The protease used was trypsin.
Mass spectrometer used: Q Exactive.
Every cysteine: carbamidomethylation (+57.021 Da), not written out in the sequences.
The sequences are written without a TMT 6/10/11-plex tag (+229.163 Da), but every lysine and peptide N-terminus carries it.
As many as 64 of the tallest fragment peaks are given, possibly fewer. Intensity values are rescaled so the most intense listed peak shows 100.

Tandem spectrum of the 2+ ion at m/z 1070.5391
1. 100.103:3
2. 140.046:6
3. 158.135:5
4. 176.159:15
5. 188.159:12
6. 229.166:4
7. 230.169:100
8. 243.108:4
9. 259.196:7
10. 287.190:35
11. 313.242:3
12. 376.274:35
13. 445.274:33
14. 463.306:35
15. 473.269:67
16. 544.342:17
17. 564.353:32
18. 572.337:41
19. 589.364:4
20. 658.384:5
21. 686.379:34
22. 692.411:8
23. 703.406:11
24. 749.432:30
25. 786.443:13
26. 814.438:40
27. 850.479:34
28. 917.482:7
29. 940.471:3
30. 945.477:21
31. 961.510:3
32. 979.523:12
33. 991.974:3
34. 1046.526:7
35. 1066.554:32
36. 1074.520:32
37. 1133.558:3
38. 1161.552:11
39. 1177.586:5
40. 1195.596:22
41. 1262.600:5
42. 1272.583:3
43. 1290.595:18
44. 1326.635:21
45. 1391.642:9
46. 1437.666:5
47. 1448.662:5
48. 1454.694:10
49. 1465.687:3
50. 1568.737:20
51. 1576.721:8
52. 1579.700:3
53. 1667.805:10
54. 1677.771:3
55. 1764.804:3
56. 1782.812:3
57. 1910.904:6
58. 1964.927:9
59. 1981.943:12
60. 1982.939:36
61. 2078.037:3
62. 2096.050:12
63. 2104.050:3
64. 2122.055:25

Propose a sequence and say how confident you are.
GWVNQMESETGQTSK
Certainty: high

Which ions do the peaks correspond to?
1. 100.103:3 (unknown)
2. 140.046:6 (unknown)
3. 158.135:5 (unknown)
4. 176.159:15 (unknown)
5. 188.159:12 (unknown)
6. 229.166:4 (unknown)
7. 230.169:100 (tag ion)
8. 243.108:4 (internal NQ)
9. 259.196:7 (a1)
10. 287.190:35 (b1)
11. 313.242:3 (unknown)
12. 376.274:35 (y1)
13. 445.274:33 (a2)
14. 463.306:35 (y2)
15. 473.269:67 (b2)
16. 544.342:17 (a3)
17. 564.353:32 (y3)
18. 572.337:41 (b3)
19. 589.364:4 (unknown)
20. 658.384:5 (a4)
21. 686.379:34 (b4)
22. 692.411:8 (y4)
23. 703.406:11 (unknown)
24. 749.432:30 (y5)
25. 786.443:13 (a5)
26. 814.438:40 (b5)
27. 850.479:34 (y6)
28. 917.482:7 (a6)
29. 940.471:3 (unknown)
30. 945.477:21 (b6)
31. 961.510:3 (y7-H2O)
32. 979.523:12 (y7)
33. 991.974:3 (unknown)
34. 1046.526:7 (a7)
35. 1066.554:32 (y8)
36. 1074.520:32 (b7)
37. 1133.558:3 (a8)
38. 1161.552:11 (b8)
39. 1177.586:5 (y9-H2O)
40. 1195.596:22 (y9)
41. 1262.600:5 (a9)
42. 1272.583:3 (b9-H2O)
43. 1290.595:18 (b9)
44. 1326.635:21 (y10)
45. 1391.642:9 (b10)
46. 1437.666:5 (y11-NH3)
47. 1448.662:5 (b11)
48. 1454.694:10 (y11)
49. 1465.687:3 (unknown)
50. 1568.737:20 (y12)
51. 1576.721:8 (b12)
52. 1579.700:3 (unknown)
53. 1667.805:10 (y13)
54. 1677.771:3 (b13)
55. 1764.804:3 (b14)
56. 1782.812:3 (unknown)
57. 1910.904:6 (unknown)
58. 1964.927:9 (unknown)
59. 1981.943:12 (unknown)
60. 1982.939:36 (unknown)
61. 2078.037:3 (unknown)
62. 2096.050:12 (unknown)
63. 2104.050:3 (unknown)
64. 2122.055:25 (unknown)